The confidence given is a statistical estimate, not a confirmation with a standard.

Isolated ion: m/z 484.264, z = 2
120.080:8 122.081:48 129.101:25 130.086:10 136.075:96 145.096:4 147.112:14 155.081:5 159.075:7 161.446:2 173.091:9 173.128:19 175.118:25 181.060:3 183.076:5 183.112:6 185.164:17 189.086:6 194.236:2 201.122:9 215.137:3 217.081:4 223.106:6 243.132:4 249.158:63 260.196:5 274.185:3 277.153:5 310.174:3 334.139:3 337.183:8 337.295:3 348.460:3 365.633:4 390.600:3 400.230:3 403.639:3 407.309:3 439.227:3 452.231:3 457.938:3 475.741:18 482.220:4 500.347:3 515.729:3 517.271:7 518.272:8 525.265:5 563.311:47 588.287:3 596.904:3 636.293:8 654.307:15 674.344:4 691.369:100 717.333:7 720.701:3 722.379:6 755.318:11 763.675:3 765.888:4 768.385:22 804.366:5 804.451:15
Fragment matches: immonium Y at 136.075 | internal-TV-CO at 173.128 | y1 at 175.118 | internal-TV-H2O at 183.112 | internal-ST at 189.086 | internal-TV at 201.122 | a2 at 249.158 | y2 at 274.185 | b2 at 277.153 | y6-H2O(2+) at 337.183 | y5 at 563.311 | y6-NH3 at 674.344 | y6 at 691.369 | y7 at 804.451
Call: YLQSTTVR
Estimated confidence: confident, 98%
Lower-ranked matches: none in contention
PTMs: none | Calculated monoisotopic mass: 966.5134 Da | Intensity explained: 53% | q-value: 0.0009 | Neutral mass: 966.513 Da

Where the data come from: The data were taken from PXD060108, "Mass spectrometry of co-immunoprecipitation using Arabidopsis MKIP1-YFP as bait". Sample: Arabidopsis thaliana. The sample: strain: Col-0; extract: anti-YFP co-immunoprecipitate. Proteolysis: trypsin. The mass spectrometer was Q Exactive. Multiply charged fragments may be listed at their singly charged m/z, since the data were charge-deconvoluted.